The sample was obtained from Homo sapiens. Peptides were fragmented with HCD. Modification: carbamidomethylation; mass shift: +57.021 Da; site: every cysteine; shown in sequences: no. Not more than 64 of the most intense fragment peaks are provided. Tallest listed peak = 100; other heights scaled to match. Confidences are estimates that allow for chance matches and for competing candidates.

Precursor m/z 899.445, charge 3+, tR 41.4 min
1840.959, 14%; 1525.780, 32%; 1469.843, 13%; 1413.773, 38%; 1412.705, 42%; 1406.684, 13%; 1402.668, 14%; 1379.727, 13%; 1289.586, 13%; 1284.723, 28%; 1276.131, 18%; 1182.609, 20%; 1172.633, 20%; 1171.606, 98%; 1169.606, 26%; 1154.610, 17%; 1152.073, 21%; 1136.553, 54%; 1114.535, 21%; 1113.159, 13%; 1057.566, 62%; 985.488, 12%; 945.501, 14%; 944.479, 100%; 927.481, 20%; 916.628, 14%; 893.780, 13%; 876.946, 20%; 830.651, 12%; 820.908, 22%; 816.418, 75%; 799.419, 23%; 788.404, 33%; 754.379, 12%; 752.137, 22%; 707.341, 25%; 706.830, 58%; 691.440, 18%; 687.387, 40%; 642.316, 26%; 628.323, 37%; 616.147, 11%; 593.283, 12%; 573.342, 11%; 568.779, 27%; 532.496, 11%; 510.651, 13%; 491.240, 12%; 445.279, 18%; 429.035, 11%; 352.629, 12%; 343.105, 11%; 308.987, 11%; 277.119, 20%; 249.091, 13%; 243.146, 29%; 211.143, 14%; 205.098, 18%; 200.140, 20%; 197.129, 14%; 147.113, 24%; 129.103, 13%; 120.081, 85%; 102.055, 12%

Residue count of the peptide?
Number of residues: 24.

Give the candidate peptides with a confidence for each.
TM[Oxidation]NKPTVGSFGFEINLQENQNALK (prob. 0.99)

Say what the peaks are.
ion	m/z
y1	147.113
y4	445.279
y5	573.342
y6	687.387
y7	816.418
y8	944.479
y9	1057.566
y10	1171.606
b2	249.091
b7	788.404
b11	1136.553
b11++	568.779
b12++	642.316
b13++	706.830
b16++	876.946
y1-H2O	129.103
b14-H2O++	754.379
p-NH3+++	893.780
int FG	205.098
int NK	243.146
int FE	277.119
E immonium	102.055
F immonium	120.081

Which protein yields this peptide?
Thyroglobulin (TG, P01266), residues 543 to 566.